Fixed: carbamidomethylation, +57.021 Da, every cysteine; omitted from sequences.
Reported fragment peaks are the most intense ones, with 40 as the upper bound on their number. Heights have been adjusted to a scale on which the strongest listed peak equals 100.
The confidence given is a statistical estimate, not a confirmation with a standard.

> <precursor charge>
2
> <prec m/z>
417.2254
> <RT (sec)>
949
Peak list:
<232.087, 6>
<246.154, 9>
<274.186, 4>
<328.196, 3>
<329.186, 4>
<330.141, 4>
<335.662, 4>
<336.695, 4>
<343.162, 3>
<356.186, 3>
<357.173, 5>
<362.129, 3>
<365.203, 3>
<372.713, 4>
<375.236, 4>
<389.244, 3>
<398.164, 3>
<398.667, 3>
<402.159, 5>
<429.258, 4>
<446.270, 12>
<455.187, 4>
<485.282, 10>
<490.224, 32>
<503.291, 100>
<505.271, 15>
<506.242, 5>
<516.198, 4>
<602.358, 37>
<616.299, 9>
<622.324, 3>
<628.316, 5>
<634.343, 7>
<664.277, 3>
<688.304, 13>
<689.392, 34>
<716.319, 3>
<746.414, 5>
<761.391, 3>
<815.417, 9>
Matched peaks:
389.244  y3 +TIR
446.270  y4 +G
503.291  y5 +G
602.358  y6 +V
689.392  y7 +S
746.414  y8 +G
485.282  y5-H2O
Top candidate: SGSVGGTIR
How sure: near certain
Mods: none
Calculated mass: 832.4403 Da
Error: -4.8 ppm
Matched intensity: 51%
Cleavages seen: 6 of 8
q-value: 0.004

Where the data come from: Organism: Caulobacter vibrioides NA1000. The peptides result from digestion with trypsin. For these measurements the instrument was timsTOF Pro.